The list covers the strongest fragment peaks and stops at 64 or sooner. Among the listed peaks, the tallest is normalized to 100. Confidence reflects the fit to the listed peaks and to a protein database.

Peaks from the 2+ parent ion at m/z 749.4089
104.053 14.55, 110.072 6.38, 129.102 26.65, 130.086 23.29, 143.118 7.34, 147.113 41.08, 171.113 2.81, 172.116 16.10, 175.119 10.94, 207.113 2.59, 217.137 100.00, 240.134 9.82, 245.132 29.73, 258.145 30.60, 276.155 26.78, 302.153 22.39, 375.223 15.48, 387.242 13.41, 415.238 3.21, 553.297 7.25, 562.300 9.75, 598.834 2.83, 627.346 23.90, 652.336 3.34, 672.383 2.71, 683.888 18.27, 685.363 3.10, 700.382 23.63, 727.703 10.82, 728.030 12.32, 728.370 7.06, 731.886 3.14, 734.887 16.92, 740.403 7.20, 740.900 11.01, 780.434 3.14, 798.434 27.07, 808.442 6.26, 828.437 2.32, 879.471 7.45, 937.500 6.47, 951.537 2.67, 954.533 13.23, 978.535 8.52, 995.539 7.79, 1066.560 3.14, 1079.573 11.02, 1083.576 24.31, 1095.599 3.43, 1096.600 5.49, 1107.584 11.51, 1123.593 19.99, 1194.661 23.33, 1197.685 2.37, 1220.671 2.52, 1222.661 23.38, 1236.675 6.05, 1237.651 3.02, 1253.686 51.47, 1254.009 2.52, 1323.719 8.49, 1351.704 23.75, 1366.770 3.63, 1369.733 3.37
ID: MLGIERPPTQVEK
Assignment confidence: 99%
Mods: none | Error: +0.8 ppm | Matched intensity: 78% | Bond coverage: 10 of 12 | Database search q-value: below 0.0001 | Neutral mass: 1496.803 Da
Interpreted peaks:
y1	147.113
y2	276.155
y3	375.223
y7	798.434
y8	954.533
y9	1083.576
y10²⁺	598.834
y11	1253.686
y11²⁺	627.346
y12	1366.770
y12²⁺	683.888
b2	245.132
b3	302.153
b4	415.238
b6	700.382
b9	995.539
b10	1123.593
b10²⁺	562.300
b11	1222.661
b12	1351.704
y1-H2O	129.102
y1-NH3	130.086
y2-H2O	258.145
y9-NH3	1066.560
b10-H2O²⁺	553.297
a2	217.137
a4	387.242
a6	672.383
a10	1095.599
a11	1194.661
p-H2O²⁺	740.403
p-NH3²⁺	740.900
internal-LG-CO	143.118
internal-LG	171.113
imm M	104.053

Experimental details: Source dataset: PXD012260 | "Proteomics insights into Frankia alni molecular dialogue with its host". The analysed material came from Frankia alni ACN14a. Experimental condition: strain: ACN14a. The digesting enzyme was trypsin. Data were collected on Q Exactive.